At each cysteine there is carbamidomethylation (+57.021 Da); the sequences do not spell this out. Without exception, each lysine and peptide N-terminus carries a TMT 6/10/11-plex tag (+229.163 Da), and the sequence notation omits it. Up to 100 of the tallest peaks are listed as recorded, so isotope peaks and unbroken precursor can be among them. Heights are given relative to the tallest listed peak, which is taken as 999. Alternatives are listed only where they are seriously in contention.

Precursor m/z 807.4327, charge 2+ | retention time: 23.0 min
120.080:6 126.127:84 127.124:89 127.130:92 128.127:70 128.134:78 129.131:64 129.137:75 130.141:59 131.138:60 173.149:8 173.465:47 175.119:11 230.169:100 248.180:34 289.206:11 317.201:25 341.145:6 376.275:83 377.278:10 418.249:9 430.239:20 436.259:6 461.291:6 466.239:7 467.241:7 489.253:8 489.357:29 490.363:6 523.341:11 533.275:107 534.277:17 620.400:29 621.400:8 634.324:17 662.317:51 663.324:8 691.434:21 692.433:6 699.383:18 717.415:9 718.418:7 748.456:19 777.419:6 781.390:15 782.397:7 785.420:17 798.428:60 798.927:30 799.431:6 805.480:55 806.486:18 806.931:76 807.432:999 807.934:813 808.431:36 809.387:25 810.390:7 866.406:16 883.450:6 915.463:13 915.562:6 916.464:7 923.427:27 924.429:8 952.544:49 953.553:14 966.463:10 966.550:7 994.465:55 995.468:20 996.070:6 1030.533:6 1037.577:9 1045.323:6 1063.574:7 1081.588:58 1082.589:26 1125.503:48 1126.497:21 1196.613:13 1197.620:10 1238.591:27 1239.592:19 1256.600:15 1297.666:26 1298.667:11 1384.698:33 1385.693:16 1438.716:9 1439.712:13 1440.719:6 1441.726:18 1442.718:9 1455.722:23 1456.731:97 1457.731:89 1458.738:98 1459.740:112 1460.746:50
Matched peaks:
* 376.275 = y1
* 489.357 = y2
* 620.400 = y3
* 691.434 = y4
* 748.456 = y5
* 805.480 = y6
* 952.544 = y7
* 1081.588 = y8
* 1196.613 = y9
* 1297.666 = y10
* 317.201 = b1
* 418.249 = b2
* 533.275 = b3
* 662.317 = b4
* 809.387 = b5
* 866.406 = b6
* 923.427 = b7
* 994.465 = b8
* 1125.503 = b9
* 1238.591 = b10
* 1063.574 = y8-H2O
* 289.206 = a1
* 634.324 = a4
* 781.390 = a5
* 966.463 = a8
* 798.428 = prec-H2O++
* 807.432 = prec++
* 120.080 = imm(F)
* 230.169 = tag ion
* 126.127 = reporter
* 127.124 = reporter
* 127.130 = reporter
* 128.127 = reporter
* 128.134 = reporter
* 129.131 = reporter
* 129.137 = reporter
* 130.141 = reporter
* 131.138 = reporter
* 377.278 = y1 13C
* 490.363 = y2 13C
* 534.277 = b3 13C
* 621.400 = y3 13C
* 663.324 = b4 13C
* 692.433 = y4 13C
* 782.397 = a5 13C
* 798.927 = prec-H2O++ 13C
* 799.431 = prec-H2O++ 13C2
* 806.486 = y6 13C
* 807.934 = prec++ 13C
* 808.431 = prec++ 13C2
* 810.390 = b5 13C
* 924.429 = b7 13C
* 953.553 = y7 13C
* 995.468 = b8 13C
* 1082.589 = y8 13C
* 1126.497 = b9 13C
* 1197.620 = y9 13C
* 1239.592 = b10 13C
* 1298.667 = y10 13C
Match: STDEFGGAMLK - 0.99
Chemical formula: C65[13C]8H118N14[15N]2O22S; Calculated monoisotopic mass: 1612.8536 Da; Precursor mass error: -1.7 ppm; Bond coverage: 10 of 10; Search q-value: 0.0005; Precursor neutral mass: 1612.851 Da; Stretches of unproven order: none

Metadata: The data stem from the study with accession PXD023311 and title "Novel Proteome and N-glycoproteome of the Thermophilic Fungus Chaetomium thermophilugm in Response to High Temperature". The specimen is from Thermochaetoides thermophila. The sample: strain: CGMCC 3.17990; material: mycelium; medium: CCM medium; time: 3 days growth; temperature: 30, 50 and 55 °C mixed in one TMT set; fraction: 16. The protein sample was treated with trypsin for digestion. The instrument in this experiment was Q Exactive Plus; ions were fragmented by HCD.